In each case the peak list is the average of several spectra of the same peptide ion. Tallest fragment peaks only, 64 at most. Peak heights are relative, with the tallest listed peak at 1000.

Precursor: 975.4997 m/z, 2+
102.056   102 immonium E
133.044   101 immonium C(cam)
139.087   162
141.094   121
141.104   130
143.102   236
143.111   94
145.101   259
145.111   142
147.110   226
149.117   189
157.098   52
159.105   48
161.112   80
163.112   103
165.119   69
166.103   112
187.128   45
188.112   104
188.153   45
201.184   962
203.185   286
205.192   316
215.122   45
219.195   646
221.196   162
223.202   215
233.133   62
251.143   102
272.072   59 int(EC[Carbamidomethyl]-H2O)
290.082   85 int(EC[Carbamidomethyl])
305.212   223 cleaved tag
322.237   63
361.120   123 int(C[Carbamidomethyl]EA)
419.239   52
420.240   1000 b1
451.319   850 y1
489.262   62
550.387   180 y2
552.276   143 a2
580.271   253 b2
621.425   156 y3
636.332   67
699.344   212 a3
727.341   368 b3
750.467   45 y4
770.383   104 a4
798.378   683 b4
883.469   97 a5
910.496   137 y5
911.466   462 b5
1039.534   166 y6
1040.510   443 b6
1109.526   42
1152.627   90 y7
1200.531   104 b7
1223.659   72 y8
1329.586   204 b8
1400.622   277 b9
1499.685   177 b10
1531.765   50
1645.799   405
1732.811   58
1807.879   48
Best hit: [iTRAQ8plex]-DC[Carbamidomethyl]FALEC[Carbamidomethyl]EAVK[iTRAQ8plex]
Probability: 0.99
Modified residues: an iTRAQ 8-plex tag on the N-terminus, carbamidomethylation on C2, carbamidomethylation on C7 and an iTRAQ 8-plex tag on K11; Molecular formula: C70[13C]14H136N20[15N]2O26S2; Theoretical neutral mass: 1948.9848 Da; Share of listed intensity explained: 54%

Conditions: Derived from Escherichia coli. Which fragmentation method? HCD.